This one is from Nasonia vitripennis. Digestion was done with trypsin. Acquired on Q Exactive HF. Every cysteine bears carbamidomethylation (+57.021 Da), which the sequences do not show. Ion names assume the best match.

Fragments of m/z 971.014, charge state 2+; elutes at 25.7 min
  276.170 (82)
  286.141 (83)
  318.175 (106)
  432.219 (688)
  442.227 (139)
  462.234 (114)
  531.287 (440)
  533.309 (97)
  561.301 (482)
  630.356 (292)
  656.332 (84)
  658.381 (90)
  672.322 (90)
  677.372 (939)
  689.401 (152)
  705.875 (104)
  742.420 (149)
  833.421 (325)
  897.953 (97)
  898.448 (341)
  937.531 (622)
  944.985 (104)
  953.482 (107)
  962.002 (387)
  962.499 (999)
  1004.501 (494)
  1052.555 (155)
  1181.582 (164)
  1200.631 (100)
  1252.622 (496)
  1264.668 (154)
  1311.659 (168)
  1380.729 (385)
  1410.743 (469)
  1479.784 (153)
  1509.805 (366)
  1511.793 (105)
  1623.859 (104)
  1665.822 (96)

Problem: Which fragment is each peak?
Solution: {"318.175": "y3 +GNK", "432.219": "y4 +N", "531.287": "y5 +V", "630.356": "y6 +V", "937.531": "y9 +GHL", "1052.555": "y10 +D", "1181.582": "y11 +E", "1252.622": "y12 +A", "1380.729": "y13 +K", "1479.784": "y14 +V", "833.421": "y16 2+ +GE", "276.170": "b2 +FK", "462.234": "b4 +GE", "561.301": "b5 +V", "689.401": "b6 +K", "1004.501": "b9 +AED", "1311.659": "b12 +GHL", "656.332": "b12 2+", "1410.743": "b13 +V", "705.875": "b13 2+", "1509.805": "b14 +V", "1623.859": "b15 +N", "897.953": "b17 2+ +GN", "742.420": "b7-H2O", "533.309": "a5", "962.002": "precursor-H2O 2+", "962.499": "precursor-NH3 2+", "286.141": "internal GEV"}

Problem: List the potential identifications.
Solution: FKGEVKAEDGHLVVNGNK
Confidence: 0.99